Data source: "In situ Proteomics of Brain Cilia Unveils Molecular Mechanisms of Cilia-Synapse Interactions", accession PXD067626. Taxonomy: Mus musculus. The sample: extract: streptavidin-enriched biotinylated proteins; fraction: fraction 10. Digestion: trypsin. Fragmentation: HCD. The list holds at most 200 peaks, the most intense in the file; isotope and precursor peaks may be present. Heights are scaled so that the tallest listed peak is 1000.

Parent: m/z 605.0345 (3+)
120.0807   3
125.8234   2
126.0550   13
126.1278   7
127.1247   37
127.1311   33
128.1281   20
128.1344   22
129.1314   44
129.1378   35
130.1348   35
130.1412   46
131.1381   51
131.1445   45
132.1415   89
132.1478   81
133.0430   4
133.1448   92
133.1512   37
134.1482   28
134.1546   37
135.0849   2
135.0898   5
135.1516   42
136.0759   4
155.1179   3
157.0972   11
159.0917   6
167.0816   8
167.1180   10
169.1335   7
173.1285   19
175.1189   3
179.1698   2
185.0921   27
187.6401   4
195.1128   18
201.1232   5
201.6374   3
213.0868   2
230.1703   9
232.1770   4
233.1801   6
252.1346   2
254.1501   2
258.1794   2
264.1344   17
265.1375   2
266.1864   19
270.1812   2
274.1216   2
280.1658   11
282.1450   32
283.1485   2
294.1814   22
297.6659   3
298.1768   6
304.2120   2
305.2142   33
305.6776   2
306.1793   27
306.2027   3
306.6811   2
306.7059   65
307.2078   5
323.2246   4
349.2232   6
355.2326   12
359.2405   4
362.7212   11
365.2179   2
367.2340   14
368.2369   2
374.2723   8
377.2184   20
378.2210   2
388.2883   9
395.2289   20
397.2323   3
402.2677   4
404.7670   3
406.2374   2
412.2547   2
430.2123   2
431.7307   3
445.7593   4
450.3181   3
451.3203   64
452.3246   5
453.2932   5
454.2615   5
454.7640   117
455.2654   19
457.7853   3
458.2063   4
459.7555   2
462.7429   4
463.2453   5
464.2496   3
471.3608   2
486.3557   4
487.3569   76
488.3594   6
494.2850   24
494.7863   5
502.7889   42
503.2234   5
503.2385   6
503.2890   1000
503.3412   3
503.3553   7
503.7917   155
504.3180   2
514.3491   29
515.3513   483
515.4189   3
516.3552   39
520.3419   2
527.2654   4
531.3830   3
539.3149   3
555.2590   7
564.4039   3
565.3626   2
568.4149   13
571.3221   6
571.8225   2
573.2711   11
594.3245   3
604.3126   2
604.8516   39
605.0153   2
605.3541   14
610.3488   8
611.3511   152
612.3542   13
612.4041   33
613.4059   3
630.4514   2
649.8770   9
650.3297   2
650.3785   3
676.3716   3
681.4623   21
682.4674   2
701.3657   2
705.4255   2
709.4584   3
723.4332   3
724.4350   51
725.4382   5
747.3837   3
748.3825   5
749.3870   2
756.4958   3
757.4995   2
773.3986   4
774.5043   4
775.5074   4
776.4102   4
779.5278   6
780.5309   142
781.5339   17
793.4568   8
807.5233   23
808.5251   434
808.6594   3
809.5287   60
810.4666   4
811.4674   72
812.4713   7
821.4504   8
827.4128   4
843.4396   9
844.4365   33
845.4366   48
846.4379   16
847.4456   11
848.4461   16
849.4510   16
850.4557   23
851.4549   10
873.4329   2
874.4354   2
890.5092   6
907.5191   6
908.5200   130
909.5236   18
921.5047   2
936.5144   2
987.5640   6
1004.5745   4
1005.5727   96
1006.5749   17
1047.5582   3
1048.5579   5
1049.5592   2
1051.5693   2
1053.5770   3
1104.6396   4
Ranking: {"(+304.21)-PLPPVPPSIC(+57.02)K(+304.21)": "99%"}
Modified residues: a TMTpro tag on the N-terminus, carbamidomethylation on C10 and a TMTpro tag on K11
Formula: C72[13C]14H143N15[15N]4O20S
Theoretical neutral mass: 1812.0829 Da
Mass error: -0.7 ppm
Share of listed intensity explained: 84%
Cleavages seen: 10 of 10
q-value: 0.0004
Source protein: MAP kinase-activating death domain protein (Madd, Q80U28)
Residues: 737-747
What each peak is: 503.2890 [y6^2], 515.3513 [b2], 808.5251 [b5], 503.7917 [y6^2 iso1], 611.3511 [y2], 780.5309 [a5], 908.5200 [y5], 454.7640 [y5^2], 1005.5727 [y6], 133.1448 [reporter], 132.1415 [reporter], 132.1478 [reporter], 487.3569 [a2], 811.4674 [y4], 451.3203 [y1], 809.5287 [b5 iso1], 131.1381 [reporter], 724.4350 [y3], 130.1412 [reporter], 131.1445 [reporter], 129.1314 [reporter], 135.1516 [reporter], 516.3552 [b2 iso1], 127.1247 [reporter], 134.1546 [reporter], 133.1512 [reporter], 130.1348 [reporter], 129.1378 [reporter], 612.4041 [b3], 127.1311 [reporter], 305.2142 [whole tag], 282.1450 [internal PPS], 134.1482 [reporter], 306.1793 [y2^2], 185.0921 [internal PS], 494.2850 [y6-H2O^2], 294.1814 [internal PPV], 128.1344 [reporter], 681.4623 [a4], 128.1281 [reporter], 395.2289 [internal PPSI], 455.2654 [y5^2 iso1], 173.1285 [internal SI-CO], 195.1128 [internal PP], 909.5236 [y5 iso1], 781.5339 [a5 iso1], 1006.5749 [y6 iso1], 264.1344 [internal PPS-H2O], 612.3542 [y2 iso1], 157.0972 [internal PS-CO], 362.7212 [y3^2], 280.1658 [internal PSI-H2O], 167.1180 [internal PP-CO], 649.8770 [y9^2], 167.0816 [internal PS-H2O], 793.4568 [y4-H2O], 374.2723 [a1], 126.1278 [reporter], 812.4713 [y4 iso1], 555.2590 [internal PPSIC(+57.02)], 987.5640 [y6-H2O], 488.3594 [a2 iso1], 890.5092 [y5-H2O], 298.1768 [internal PSI], 725.4382 [y3 iso1], 452.3246 [y1 iso1], 494.7863 [y6-H2O^2 iso1], 201.1232 [internal SI], 133.0430 [immonium C(cam)], 458.2063 [internal PSIC(+57.02)], 402.2677 [b1], 1104.6396 [y7], 445.7593 [y5-H2O^2], 613.4059 [b3 iso1], 397.2323 [y4-H2O^2], 297.6659 [y2-NH3^2], 709.4584 [b4], 594.3245 [y2-NH3], 650.3785 [y9^2 iso1], 406.2374 [y4^2], 682.4674 [a4 iso1], 265.1375 [internal PPS-H2O iso1], 306.6811 [y2^2 iso1], 283.1485 [internal PPS iso1], 274.1216 [internal IC(+57.02)]